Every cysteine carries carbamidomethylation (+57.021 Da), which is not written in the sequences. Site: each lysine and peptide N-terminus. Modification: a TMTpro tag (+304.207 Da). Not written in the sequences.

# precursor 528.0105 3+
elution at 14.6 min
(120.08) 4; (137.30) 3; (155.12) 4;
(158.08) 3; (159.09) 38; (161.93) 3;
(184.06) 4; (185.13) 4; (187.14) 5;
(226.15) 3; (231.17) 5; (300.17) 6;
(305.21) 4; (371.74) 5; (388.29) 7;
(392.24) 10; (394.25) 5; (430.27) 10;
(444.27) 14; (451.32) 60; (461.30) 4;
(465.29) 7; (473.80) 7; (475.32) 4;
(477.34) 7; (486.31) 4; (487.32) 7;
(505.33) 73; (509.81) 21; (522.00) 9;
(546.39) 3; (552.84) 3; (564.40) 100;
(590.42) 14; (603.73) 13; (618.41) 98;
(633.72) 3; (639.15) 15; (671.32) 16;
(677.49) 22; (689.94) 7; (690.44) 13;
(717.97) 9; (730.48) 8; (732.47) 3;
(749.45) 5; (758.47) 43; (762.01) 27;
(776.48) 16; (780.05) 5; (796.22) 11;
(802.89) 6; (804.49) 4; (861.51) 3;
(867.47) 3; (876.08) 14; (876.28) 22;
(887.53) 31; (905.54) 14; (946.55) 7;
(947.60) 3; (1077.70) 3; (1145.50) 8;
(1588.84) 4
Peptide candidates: {"SLIWTLLK": "near certain, 99%"}
PTMs: only the fixed ones | Chemical formula: C64[13C]14H130N12[15N]4O17 | Monoisotopic mass: 1581.0151 Da | Precursor error: -3.4 ppm
Matched peaks:
159.09 imm W
305.21 tag ion
392.24 b(1)
451.32 y(1)
473.80 y(5)-H2O 2+
477.34 a(2)
505.33 b(2)
522.00 prec-H2O 3+
546.39 y(2)-H2O
564.40 y(2)
590.42 a(3)
618.41 b(3)
677.49 y(3)
804.49 b(4)
887.53 b(5)-H2O
905.54 b(5)
1077.70 y(6)

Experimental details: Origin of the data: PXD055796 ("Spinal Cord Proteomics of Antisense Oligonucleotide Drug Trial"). Source organism: Homo sapiens. The sample: run type: fraction series; material: spinal cord tissue; extract: high-pH reversed-phase peptide fraction; fraction: 62. The digestion used trypsin. Fragmentation by HCD; spectra measured on Orbitrap Astral.